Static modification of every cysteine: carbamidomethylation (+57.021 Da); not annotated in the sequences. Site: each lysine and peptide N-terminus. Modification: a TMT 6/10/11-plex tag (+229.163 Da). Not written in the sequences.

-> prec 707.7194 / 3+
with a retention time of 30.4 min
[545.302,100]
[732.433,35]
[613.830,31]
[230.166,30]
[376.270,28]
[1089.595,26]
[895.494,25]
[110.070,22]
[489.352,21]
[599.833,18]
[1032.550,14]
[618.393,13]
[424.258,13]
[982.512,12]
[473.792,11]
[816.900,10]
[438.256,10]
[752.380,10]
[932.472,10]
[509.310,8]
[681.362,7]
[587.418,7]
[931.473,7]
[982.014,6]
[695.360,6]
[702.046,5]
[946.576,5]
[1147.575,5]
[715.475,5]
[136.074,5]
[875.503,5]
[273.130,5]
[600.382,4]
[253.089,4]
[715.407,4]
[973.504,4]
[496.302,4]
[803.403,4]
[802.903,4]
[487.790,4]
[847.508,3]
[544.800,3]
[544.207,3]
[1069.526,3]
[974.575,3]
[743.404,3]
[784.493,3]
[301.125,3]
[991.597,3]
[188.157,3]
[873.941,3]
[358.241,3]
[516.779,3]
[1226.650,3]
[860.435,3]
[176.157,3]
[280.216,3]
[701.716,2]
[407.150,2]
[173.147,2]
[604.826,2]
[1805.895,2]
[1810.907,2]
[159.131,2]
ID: KQCVDHYNEIK (confidence 0.99)
Modifications: only the fixed ones
Calculated monoisotopic mass: 2120.1657 Da
Precursor mass error: -13.8 ppm
Share of listed intensity explained: 76%
Backbone bonds with an ion: 10 of 10
From protein: NADH dehydrogenase [ubiquinone] 1 alpha subcomplex subunit 10, mitochondrial (Ndufa10, Q99LC3)
Residues: 181-191
Species: Mus musculus
Precursor neutral mass: 2120.136 Da
Order not shown by the fragments: none
Annotation: imm(H) = 110.070, imm(Y) = 136.074, whole tag = 230.166, internal DH = 253.089, internal HY-CO = 273.130, internal HY = 301.125, b2++ = 358.241, y1 = 376.270, internal YNE = 407.150, b3++ = 438.256, b4++ = 487.790, y2 = 489.352, y6++ = 516.779, internal HYNE = 544.207, b5++ = 545.302, b1 = 587.418, y3-H2O = 600.382, b6-H2O++ = 604.826, b6++ = 613.830, y3 = 618.393, b7++ = 695.360, parent-H2O+++ = 701.716, parent-NH3+++ = 702.046, y4-NH3 = 715.407, b2 = 715.475, y4 = 732.433, b8++ = 752.380, b9++ = 816.900, a3 = 847.508, b3 = 875.503, y5 = 895.494, a4 = 946.576, b4 = 974.575, y6 = 1032.550, b5 = 1089.595, y7 = 1147.575, b6 = 1226.650

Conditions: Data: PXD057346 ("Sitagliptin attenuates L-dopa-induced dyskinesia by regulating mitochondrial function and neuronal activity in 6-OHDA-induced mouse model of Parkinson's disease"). Species of origin: Mus musculus. Proteolysis was carried out with trypsin. Instrument used: Orbitrap Exploris 240. Fragmentation used: HCD.